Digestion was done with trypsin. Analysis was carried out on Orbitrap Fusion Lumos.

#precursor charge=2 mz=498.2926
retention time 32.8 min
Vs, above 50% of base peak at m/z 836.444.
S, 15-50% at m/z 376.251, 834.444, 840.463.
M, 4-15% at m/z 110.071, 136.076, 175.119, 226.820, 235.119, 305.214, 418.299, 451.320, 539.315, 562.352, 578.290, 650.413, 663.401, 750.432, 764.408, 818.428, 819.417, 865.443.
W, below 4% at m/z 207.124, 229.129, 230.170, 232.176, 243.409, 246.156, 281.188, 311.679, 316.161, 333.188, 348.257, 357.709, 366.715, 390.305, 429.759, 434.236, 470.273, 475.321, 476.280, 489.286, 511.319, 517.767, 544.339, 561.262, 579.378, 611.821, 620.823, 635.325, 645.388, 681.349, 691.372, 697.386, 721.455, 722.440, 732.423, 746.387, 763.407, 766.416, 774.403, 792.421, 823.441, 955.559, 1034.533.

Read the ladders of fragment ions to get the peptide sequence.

The neutral mass calculated from the precursor m/z 498.2926 and charge 2+ is 994.571 Da.

y series (read from the C-terminus; start 19.018, water plus a proton):
y1 175.119: +156.101 = R
y2 246.156: +71.037 = A
y3 333.188: +87.032 = S
y4 434.236: +101.048 = T
y6 578.290: +144.054 = a gap consistent with G + S
From the last y ion up to MH+: 417.29 = L/I with the terminal +304.21

b ions read from the N-terminal end; the starting point is a proton (1.007):
b1 418.299: +417.292 = L/I with the terminal +304.21
b2 475.321: +57.022 = G
b3 562.352: +87.031 = S
b4 663.401: +101.049 = T
b5 750.432: +87.031 = S
Delta mass, final b ion to full peptide (MH+ minus water): 227.14 = a gap consistent with A + R, or L/I + N, or Q + V

matched_peptide = [TMTpro]-LGSTSAR; calculated_mass = 994.573 Da. The steps do not tell L from I, so the letters chosen there are not shown by the ladders.

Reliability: high
Matched peaks: 175.119 (y1), 229.129 (y2-17), 246.156 (y2), 305.214 (tag ion), 316.161 (y3-17), 333.188 (y3), 390.305 (a1), 418.299 (b1), 434.236 (y4), 475.321 (b2), 489.286 (precursor-18^2+), 544.339 (b3-18), 561.262 (y6-17), 562.352 (b3), 578.290 (y6), 645.388 (b4-18), 663.401 (b4), 722.440 (a5), 732.423 (b5-18), 750.432 (b5)